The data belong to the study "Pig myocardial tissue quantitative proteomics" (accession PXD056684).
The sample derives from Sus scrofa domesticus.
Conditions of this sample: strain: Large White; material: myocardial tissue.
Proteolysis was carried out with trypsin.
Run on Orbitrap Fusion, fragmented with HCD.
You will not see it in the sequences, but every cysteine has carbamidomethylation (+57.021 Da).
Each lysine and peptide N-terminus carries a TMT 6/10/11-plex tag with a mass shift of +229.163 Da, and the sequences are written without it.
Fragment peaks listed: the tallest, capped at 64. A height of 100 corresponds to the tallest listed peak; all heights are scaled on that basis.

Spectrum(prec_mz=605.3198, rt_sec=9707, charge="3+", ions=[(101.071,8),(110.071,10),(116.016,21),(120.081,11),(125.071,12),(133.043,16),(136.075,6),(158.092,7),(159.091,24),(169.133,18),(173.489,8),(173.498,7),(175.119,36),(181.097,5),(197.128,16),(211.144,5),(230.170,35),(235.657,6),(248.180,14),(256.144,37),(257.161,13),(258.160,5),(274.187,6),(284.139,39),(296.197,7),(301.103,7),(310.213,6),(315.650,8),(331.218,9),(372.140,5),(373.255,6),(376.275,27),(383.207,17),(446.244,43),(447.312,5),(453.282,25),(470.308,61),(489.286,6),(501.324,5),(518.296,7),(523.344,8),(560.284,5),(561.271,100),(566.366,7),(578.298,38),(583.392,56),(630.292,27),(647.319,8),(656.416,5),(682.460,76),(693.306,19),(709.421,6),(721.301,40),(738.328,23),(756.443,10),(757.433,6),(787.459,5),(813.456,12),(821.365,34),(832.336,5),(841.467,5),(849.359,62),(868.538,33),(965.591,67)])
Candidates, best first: {"TDDCQPWVLPVVR": 0.99}
Modifications: only the fixed ones
Elemental formula: C78[13C]4H129N20[15N]O23S
Theoretical neutral mass: 1812.9395 Da
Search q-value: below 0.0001
Assignments: 561.271 [b3], 682.460 [y6], 965.591 [y8], 849.359 [b5], 470.308 [y4], 583.392 [y5], 446.244 [b2], 721.301 [b4], 284.139 [PW internal], 256.144 [PW-CO internal], 175.119 [y1], 230.170 [whole tag], 821.365 [a5], 868.538 [y7], 453.282 [y4-NH3], 159.091 [imm. W], 693.306 [a4], 169.133 [PV-CO internal], 383.207 [PWV internal], 133.043 [imm. C(cam)], 197.128 [PV internal], 257.161 [y2-NH3], 331.218 [b1], 101.071 [imm. Q], 296.197 [PVV internal], 158.092 [y1-NH3], 566.366 [y5-NH3], 274.187 [y2], 235.657 [y4 2+], 310.213 [VLP internal], 373.255 [y3], 211.144 [LP internal], 832.336 [b5-NH3]